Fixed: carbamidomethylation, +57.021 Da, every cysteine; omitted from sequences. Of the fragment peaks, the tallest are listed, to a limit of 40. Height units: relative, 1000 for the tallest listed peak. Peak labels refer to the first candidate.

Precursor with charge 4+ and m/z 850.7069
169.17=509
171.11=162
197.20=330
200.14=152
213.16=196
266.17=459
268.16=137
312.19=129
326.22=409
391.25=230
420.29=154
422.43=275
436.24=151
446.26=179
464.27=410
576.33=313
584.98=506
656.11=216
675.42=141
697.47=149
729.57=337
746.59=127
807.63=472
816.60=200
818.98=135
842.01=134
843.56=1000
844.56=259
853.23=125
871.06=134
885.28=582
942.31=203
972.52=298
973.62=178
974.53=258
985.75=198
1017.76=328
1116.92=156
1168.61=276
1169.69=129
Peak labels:
m/z 576.33: y6
m/z 675.42: y7 +V
m/z 746.59: y8 +A
m/z 843.56: y9 +P
m/z 422.43: y9++
m/z 972.52: y10 +E
m/z 1168.61: y12 +PV
m/z 584.98: y12++
m/z 816.60: y17++
m/z 656.11: b12++
m/z 729.57: b13++ +M[+15.9949]
m/z 885.28: b16++ +PDV
m/z 1017.76: b19++ +PPA
m/z 1116.92: b21++ +PT
m/z 853.23: b24+++ +PVE
m/z 942.31: b27+++ +PAV
m/z 200.14: y2-H2O
m/z 268.16: b2-NH3
m/z 974.53: b9-NH3
m/z 807.63: y17-H2O++ or b7
m/z 844.56: y9 13C
m/z 973.62: y10 13C
m/z 1169.69: y12 13C
Rank 1: KRPEQPALATFAM[+15.9949]PDVPPAPTPVEPAVSVATAK (90%)
Mods: oxidation on M13
Chemical formula: C153H247N39O46S
Error: +2.3 ppm
Intensity explained: 62%
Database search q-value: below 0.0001
Precursor neutral mass: 3398.798 Da
Order taken from the database: K1-A12, P14-V16, P17-A19, P20-T21, P22-V23, S28-K33

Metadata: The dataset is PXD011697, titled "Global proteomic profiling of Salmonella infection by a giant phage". This sample is of Salmonella phage SPN3US origin. The protein sample was treated with trypsin for digestion. The data come from Orbitrap Fusion Lumos. Expect fragment mass errors of up to 0.5 m/z.